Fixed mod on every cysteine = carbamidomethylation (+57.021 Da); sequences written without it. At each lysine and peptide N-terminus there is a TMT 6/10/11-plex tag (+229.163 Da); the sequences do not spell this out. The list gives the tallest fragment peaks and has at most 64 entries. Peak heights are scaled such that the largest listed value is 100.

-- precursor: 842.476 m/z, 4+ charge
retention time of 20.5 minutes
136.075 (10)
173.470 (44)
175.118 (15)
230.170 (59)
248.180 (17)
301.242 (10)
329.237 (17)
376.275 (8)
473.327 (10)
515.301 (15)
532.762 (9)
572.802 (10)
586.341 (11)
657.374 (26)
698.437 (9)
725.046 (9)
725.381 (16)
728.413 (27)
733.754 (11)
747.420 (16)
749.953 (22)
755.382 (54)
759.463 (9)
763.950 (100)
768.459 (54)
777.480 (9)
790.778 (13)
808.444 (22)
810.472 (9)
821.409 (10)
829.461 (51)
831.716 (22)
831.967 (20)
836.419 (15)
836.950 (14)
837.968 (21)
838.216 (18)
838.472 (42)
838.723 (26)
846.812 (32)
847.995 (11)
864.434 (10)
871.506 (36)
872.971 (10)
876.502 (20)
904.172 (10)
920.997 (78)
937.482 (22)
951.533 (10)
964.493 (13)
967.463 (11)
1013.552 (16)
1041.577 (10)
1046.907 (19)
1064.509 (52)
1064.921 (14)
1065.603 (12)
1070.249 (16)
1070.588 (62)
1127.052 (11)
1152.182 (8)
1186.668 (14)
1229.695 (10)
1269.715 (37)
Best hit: VGEAAATPATAKPAGPPKPPDFQFSAR [99%]
Modified residues: only the fixed ones
Theoretical neutral mass: 3365.8704 Da
Share of listed intensity explained: 67%
Cleavages seen: 14 of 26
Source protein: Putative pre-mRNA splicing factor (CTHT_0011550, G0S0X2)
Position in protein: 101-127
Assigned peaks:
763.95,b12²⁺
921.00,y15²⁺
230.17,intact tag
768.46,b18³⁺
755.38,y6
1064.51,y9
829.46,b7
838.47,parent-NH3⁴⁺ isotope
1269.72,y20²⁺
871.51,b21³⁺
846.81,y20³⁺
728.41,b6
657.37,b5
838.72,parent-NH3⁴⁺ 2nd isotope
808.44,y12²⁺
837.97,parent-H2O⁴⁺
876.50,b15²⁺
838.22,parent-NH3⁴⁺
329.24,b1
1013.55,y26³⁺
175.12,y1
515.30,b3
836.95,y13²⁺
1064.92,b26³⁺
790.78,y18³⁺
586.34,b4
967.46,y8
848.00,b14²⁺
904.17,y22³⁺
951.53,y24³⁺
301.24,a1
532.76,y9²⁺
777.48,int(PAGPPK)
698.44,int(PATAK)
1152.18,b18²⁺

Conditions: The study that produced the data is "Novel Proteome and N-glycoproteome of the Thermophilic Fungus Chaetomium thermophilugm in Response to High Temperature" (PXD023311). The biological material was derived from Thermochaetoides thermophila. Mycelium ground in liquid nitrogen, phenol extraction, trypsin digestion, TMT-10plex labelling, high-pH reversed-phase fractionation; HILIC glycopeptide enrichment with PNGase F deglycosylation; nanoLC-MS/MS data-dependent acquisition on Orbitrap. Recorded for this sample: strain: CGMCC 3.17990; material: mycelium; medium: CCM medium; time: 3 days growth; temperature: 30, 50 and 55 °C mixed in one TMT set; fraction: 18. The peptides result from digestion with trypsin. The measurements used Q Exactive Plus as the mass spectrometer and HCD for fragmentation.